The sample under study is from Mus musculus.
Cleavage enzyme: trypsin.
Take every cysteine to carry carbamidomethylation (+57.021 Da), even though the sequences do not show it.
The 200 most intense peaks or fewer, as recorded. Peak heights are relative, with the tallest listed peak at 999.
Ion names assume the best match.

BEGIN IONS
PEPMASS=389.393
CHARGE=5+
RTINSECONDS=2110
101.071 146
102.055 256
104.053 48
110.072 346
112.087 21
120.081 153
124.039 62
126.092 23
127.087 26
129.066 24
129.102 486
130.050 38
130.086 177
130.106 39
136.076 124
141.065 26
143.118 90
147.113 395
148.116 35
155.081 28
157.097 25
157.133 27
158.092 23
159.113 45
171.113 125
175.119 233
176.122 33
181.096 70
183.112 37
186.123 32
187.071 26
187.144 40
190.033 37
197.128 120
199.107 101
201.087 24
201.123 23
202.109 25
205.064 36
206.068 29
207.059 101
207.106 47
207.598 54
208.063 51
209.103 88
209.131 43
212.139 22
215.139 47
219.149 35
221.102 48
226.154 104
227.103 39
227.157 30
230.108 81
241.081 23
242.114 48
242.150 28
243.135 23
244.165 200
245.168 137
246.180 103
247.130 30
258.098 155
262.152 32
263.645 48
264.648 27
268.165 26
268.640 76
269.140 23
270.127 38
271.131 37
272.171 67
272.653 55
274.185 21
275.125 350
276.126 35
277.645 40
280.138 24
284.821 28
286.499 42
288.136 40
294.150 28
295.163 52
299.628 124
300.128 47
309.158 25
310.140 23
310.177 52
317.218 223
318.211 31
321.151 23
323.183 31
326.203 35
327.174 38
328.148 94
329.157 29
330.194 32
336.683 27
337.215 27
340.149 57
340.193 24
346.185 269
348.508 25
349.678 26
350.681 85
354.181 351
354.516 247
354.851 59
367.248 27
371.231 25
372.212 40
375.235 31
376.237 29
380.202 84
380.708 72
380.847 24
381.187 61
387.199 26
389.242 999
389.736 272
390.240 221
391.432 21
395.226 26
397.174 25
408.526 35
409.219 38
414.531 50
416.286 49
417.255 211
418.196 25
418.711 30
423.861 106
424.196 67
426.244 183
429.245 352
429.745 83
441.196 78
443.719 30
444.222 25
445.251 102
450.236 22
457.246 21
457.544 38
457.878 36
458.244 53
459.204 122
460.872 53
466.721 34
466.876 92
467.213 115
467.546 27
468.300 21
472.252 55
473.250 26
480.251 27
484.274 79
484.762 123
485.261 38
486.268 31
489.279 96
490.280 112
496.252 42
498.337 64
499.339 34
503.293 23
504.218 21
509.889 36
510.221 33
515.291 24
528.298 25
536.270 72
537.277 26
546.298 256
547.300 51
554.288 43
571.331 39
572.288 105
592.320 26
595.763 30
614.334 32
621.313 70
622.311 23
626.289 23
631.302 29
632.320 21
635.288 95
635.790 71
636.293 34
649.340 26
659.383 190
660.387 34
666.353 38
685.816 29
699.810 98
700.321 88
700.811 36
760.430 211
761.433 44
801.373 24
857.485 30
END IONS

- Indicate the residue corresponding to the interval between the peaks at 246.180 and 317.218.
  A residue mass of 71.037, that of alanine (A), matches the observed gap of 71.038.

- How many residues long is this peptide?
  Its length is 17 residues.

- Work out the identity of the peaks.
  imm. E 102.06 | imm. H 110.07 | imm. R-NH3 112.09 | y1-H2O+ 129.10 | y1-NH3+ 130.09 | y1-H2O+ 13C 130.11 | y1+ 147.11 | y1+ 13C 148.12 | y3++ 159.11 | b2+ 209.10 | b4++ 242.11 | y2+ 246.18 | b5++ 299.63 | b5++ 13C 300.13 | y3+ 317.22 | b3-H2O+ 328.15 | b10+++ 380.85 | y4+ 416.29 | b11+++ 423.86 | b11+++ 13C 424.20 | b12+++ 466.88 | b12+++ 13C 467.21 | b12+++ 13C2 467.55 | b13+++ 509.89 | b13+++ 13C 510.22 | y5-NH3+ 528.30 | b11-H2O++ 626.29 | b11++ 635.29 | b11++ 13C 635.79 | b11++ 13C2 636.29 | b12++ 699.81

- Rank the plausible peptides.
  {"HAHHDLGRESEEEVAVK": "99%"}
Looks chimeric with: HHPSIQPTLEGGKR, 4+, precursor 389.96. Ions: y1+ 175.12 | b2+ 275.13 | y4+ 417.26 | y5+ 546.30 | y6+ 659.38 | y7+ 760.43 | y8+ 857.49